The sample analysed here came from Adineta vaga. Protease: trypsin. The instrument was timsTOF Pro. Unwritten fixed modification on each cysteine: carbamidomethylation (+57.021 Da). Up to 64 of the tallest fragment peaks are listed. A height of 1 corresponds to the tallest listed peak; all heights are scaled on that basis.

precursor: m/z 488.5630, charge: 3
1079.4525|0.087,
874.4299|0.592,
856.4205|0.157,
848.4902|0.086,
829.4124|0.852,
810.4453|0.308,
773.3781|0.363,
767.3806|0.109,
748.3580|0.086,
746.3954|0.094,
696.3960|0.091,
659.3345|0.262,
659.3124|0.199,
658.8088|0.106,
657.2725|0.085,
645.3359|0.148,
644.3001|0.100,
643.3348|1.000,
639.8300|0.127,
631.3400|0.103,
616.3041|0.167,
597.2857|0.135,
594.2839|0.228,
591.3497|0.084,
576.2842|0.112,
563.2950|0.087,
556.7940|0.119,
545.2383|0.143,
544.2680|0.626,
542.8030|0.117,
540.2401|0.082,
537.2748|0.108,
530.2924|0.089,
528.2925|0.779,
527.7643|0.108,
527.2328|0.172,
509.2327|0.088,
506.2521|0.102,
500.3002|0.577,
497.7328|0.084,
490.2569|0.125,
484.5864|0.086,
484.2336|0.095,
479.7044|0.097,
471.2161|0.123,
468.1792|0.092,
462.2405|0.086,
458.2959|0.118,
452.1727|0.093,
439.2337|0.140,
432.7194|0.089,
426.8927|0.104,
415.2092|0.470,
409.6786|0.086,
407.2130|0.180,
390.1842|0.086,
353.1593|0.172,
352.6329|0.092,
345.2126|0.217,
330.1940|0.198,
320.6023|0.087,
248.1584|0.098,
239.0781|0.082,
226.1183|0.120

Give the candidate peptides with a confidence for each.
FEDDKWVHTMR, 99%

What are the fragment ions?
y3: 407.2130
y4: 544.2680
y5: 643.3348
y6: 829.4124
y6 2+: 415.2092
y9 2+: 594.2839
y10 2+: 658.8088
y3-NH3: 390.1842
y4-NH3: 527.2328
y8-H2O 2+: 527.7643
DDKW internal: 545.2383

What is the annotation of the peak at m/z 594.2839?
The ion y9 2+ accounts for m/z 594.2839: the last 9 residues (DDKWVHTMR), charge 2+.

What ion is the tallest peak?
m/z 643.3348 corresponds to y5, i.e. the last 5 residues (VHTMR), charge 1+.

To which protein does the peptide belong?
Poly [ADP-ribose] polymerase (XAT740_LOCUS19800, A0A814R8C0, Adineta ricciae), residues 2472 to 2482.

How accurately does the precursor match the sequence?
Calculation gives m/z 488.5627, hence an error of +0.6 ppm.